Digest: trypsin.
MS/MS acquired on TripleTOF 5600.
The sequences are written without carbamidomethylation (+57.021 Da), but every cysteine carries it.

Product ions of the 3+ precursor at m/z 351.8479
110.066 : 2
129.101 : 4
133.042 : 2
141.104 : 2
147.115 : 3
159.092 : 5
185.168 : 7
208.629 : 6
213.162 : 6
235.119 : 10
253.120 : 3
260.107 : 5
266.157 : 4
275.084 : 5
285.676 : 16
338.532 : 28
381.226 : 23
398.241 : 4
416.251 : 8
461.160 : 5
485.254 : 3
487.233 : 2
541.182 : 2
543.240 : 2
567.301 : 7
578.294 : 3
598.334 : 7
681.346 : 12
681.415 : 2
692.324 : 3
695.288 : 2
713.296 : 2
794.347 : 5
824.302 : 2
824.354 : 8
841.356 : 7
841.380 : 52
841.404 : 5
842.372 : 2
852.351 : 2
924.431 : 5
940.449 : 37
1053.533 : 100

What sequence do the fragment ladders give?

Precursor m/z 351.8479, charge 3+, neutral mass 1052.522 Da.

y ladder from the C-terminus, baseline water + proton = 19.018:
y1 147.115: +128.097 = K
y3 381.226: +234.111 = perhaps A + Y, or F + S, or H + P (order unknown)
y4 567.301: +186.075 = W
y5 681.346: +114.045 = N
y6 841.380: +160.034 = C(+57.02)
y7 940.449: +99.069 = V
End of the y ladder to MH+: 113.08 = L/I

b ions, from the N-terminus, starting at a proton (1.007):
b2 213.162: +212.155 = perhaps L/I + V (order unknown)
b4 487.233: +274.071 = perhaps C(+57.02) + N (order unknown)

That gives LVCNW{234.111}K; these steps do not settle the rest. Each L may be isoleucine.

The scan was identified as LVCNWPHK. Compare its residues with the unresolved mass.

- PH: calculated 234.112, observed 234.111
Calculated mass 1052.523 Da; observed 1052.522 Da.

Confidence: 99%
Assigned peaks: 147.115 [y1], 159.092 [imm. W], 185.168 [a2], 213.162 [b2], 381.226 [y3], 461.160 [int CNW], 487.233 [b4], 567.301 [y4], 681.346 [y5], 824.354 [y6-NH3], 841.380 [y6], 940.449 [y7], 1053.533 [prec]